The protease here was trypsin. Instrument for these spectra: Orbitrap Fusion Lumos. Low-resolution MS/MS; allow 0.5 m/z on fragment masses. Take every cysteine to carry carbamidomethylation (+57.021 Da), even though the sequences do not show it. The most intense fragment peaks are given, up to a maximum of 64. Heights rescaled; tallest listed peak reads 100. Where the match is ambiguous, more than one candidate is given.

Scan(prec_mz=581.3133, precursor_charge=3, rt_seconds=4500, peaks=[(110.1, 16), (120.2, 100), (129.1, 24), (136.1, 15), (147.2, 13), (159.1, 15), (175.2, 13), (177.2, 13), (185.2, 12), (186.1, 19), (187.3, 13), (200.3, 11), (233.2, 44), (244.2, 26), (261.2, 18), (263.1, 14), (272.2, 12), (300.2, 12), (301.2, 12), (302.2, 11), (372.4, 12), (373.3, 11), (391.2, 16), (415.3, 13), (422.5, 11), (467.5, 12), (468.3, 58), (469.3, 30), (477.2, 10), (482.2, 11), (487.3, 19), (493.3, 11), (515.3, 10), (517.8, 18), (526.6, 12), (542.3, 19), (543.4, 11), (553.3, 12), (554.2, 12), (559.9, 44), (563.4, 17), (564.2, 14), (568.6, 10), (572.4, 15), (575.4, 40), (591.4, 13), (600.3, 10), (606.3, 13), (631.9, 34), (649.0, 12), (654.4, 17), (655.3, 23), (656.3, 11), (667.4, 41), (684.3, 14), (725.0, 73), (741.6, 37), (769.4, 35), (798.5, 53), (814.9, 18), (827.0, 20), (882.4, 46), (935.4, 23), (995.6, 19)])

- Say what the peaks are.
  147.2 → y1 +K
244.2 → y2 +P
469.3 → y4 +PQ
654.4 → y6 +GK
769.4 → y7 +D
882.4 → y8 +I
995.6 → y9 +I
591.4 → y10²⁺ +W
649.0 → y11²⁺ +D
684.3 → y12²⁺ +A
741.6 → y13²⁺ +N
814.9 → y14²⁺ +F
261.2 → b2 +IF
487.3 → b8²⁺
798.5 → b14²⁺
129.1 → y1-H2O
233.2 → a2
575.4 → parent-H2O³⁺
120.2 → imm F
159.1 → imm W

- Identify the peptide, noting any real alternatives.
  IFNADWIIDGKPQPK
Conf.: high

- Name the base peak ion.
  mz=120.2; ion=imm F; description=the immonium ion of phenylalanine

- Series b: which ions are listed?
  b2, b8 and b14.